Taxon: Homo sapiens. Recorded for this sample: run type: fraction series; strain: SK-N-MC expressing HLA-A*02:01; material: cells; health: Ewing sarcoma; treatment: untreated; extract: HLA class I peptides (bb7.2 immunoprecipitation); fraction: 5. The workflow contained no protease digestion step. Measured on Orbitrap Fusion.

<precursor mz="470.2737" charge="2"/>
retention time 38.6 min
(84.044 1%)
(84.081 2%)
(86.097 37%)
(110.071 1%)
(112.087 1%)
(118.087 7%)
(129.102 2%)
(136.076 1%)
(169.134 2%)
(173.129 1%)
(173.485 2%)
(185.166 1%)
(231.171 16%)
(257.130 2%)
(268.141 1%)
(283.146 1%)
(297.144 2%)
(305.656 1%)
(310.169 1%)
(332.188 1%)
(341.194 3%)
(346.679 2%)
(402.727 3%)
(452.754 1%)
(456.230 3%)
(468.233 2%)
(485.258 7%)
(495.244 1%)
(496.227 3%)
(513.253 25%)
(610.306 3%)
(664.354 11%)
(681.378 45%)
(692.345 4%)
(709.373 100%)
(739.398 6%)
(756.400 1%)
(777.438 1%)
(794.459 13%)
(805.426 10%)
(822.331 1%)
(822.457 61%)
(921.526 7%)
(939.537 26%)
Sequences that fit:
1) RQGNGPVLV, 99%
Modifications: none
Formula: C40H70N14O12
Mass error: +3.3 ppm
Intensity explained: 88%
Backbone bonds with an ion: 5 of 8
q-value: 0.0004
From protein: Regulator of nonsense transcripts 1 (UPF1, Q92900)
Residues: 522-530
Protein's organism: Homo sapiens
Observed mass: 938.533 Da
Fragment ions: {"y(1)": 118.087, "y(2)": 231.171, "b(4)": 456.230, "b(5)": 513.253, "b(5)++": 257.130, "b(6)": 610.306, "b(6)++": 305.656, "b(7)": 709.373, "b(8)": 822.457, "b(2)-NH3": 268.141, "b(5)-H2O": 495.244, "b(5)-NH3": 496.227, "b(6)-NH3++": 297.144, "b(7)-NH3": 692.345, "b(7)-NH3++": 346.679, "b(8)-NH3": 805.426, "b(8)-H2O++": 402.727, "a(5)": 485.258, "a(7)": 681.378, "a(8)": 794.459, "parent": 939.537, "immonium Q-NH3": 84.044, "immonium L/I": 86.097, "immonium R-NH3": 112.087}